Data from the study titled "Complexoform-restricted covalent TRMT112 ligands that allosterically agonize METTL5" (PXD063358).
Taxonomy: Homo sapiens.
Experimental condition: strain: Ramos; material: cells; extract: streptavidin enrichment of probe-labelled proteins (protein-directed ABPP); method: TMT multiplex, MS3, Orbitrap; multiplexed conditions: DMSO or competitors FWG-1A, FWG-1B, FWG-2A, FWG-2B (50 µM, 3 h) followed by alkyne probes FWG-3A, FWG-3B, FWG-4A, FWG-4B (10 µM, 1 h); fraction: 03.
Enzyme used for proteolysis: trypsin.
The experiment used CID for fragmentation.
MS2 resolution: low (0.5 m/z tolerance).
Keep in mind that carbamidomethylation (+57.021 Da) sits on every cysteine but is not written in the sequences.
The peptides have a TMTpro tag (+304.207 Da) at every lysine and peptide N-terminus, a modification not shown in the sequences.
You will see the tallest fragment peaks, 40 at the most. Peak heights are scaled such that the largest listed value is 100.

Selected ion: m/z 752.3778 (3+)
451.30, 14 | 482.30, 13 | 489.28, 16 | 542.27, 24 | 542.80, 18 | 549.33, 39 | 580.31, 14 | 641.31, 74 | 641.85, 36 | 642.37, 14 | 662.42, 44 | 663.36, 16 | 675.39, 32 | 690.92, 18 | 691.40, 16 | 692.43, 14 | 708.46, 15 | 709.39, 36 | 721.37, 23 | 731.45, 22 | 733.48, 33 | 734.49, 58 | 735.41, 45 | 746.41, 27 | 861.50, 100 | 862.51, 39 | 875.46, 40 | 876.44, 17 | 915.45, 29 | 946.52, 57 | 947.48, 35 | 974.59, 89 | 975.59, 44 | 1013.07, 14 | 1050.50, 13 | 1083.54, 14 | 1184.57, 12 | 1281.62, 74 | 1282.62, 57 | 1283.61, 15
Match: EDIAQIPTHAEAGEQEGR 99%
Modifications: only the fixed ones
Molecular formula: C88[13C]7H152N26[15N]2O35
Calculated mass: 2254.1150 Da
Precursor mass error: -1.5 ppm
Bonds covered: 12 of 17
Source protein: Zinc finger protein with KRAB and SCAN domains 4 (ZKSCAN4, Q969J2)
Organism: Homo sapiens
Measured neutral mass: 2254.112 Da
Fragment assignments:
y4: 489.28
y10(2+): 542.27
b2: 549.33
y12(2+): 641.31
b3: 662.42
b3 isotope: 663.36
y6: 675.39
b10(2+): 690.92
b4: 733.48
y7: 746.41
b5: 861.50
b5 isotope: 862.51
y8: 875.46
y8 isotope: 876.44
y9: 946.52
y9 isotope: 947.48
b6: 974.59
b6 isotope: 975.59
y10: 1083.54
y11: 1184.57
y12: 1281.62
y12 isotope: 1282.62